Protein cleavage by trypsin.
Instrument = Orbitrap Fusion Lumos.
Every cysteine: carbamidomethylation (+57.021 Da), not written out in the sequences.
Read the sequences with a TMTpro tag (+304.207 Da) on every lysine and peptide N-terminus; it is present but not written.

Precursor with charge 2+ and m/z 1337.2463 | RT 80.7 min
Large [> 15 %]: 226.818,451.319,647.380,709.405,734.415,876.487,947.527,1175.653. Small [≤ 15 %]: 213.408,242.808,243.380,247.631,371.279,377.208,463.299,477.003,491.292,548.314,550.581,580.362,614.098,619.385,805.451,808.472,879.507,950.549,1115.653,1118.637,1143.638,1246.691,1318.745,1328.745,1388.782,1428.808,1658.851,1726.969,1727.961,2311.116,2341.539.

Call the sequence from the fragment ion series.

Converting the precursor at m/z 1337.2463 (2+) to neutral mass gives 2672.478 Da.

With water plus a proton (19.018) as the starting point, the y ladder from the C-terminus reads:
y1 451.319: +432.301 = K(+304.21)
y2 580.362: +129.043 = E
y3 709.405: +129.043 = E
y4 808.472: +99.067 = V
y5 879.507: +71.035 = A
y6 950.549: +71.042 = A
y8 1118.637: +168.088 = a gap (could be A + P, in either order)
y9 1175.653: +57.016 = G
y10 1246.691: +71.038 = A
y? 1726.969: +480.278 = unidentified residues
Last y ion to whole peptide (MH+): 946.52 = unidentified residues

We read the b series from the N-terminus, starting from a proton (1.007):
b1 491.292: +490.285 = W with the terminal +304.21
b2 548.314: +57.022 = G
b3 647.380: +99.066 = V
b4 734.415: +87.035 = S
b5 805.451: +71.036 = A
b6 876.487: +71.036 = A
b7 947.527: +71.040 = A
b9 1143.638: +196.111 = a gap (could be P + V, in either order)

The complement of y 1246.691 lies 284.16 from b 1143.638: a gap (could be Q + R, in either order)

These singly charged ions give only part of the sequence: WGVSAAA[196.111 Da][284.16 Da]AG[168.088 Da]AAVEEK.

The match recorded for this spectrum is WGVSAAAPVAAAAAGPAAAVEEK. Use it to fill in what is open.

196.111 = PV (calculated 196.121)
284.16 = AAAA (calculated 284.148)
168.088 = PA (calculated 168.090)
Its calculated mass is 2672.478 Da, and the precursor gives 2672.478.

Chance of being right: 99%
Explained peaks:
947.527  b(7)
876.487  b(6)
451.319  y(1)
709.405  y(3)
647.380  b(3)
1175.653  y(9)
734.415  b(4)
805.451  b(5)
548.314  b(2)
1118.637  y(8)
950.549  y(6)
879.507  y(5)
1727.961  y(16) isotope
1246.691  y(10)
580.362  y(2)
491.292  b(1)
808.472  y(4)
619.385  a(3)
1143.638  b(9)
1726.969  y(16)
1115.653  a(9)
463.299  a(1)